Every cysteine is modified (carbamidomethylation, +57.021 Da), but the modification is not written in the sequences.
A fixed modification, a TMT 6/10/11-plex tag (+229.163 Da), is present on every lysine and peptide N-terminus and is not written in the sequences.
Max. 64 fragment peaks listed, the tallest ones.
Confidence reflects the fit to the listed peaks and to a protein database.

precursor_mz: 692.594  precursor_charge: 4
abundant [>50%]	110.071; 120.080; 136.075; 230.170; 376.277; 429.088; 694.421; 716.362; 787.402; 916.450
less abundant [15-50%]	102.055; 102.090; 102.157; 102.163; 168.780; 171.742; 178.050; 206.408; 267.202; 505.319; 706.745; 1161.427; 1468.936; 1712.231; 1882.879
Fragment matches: whole tag 230.170; Y immonium 136.075; F immonium 120.080; b5+ 716.362; y1+ 376.277; b7+ 916.450; b6+ 787.402; y2+ 505.319; E immonium 102.055
Top hit: WGDAGAEYVMESTGVFTTMEK [0.70] or WGDAGAEYVVESTGNFTTM[+15.9949]EK isolated at M+1 [0.15] or something unlisted [0.15]
More than one sequence is compatible with the scan.
Measured neutral mass: 2766.347 Da

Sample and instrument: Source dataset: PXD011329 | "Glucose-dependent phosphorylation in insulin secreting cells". The sample derives from Rattus norvegicus. Conditions of this sample: strain: INS-1E; material: cell lysate; medium: Krebs-Ringer bicarbonate HEPES buffer; multiplexed conditions: high glucose 16.7 mM and low glucose 2.5 mM at 5, 30 and 60 min. Digestion protease: trypsin. The peptides were measured on LTQ Orbitrap Elite.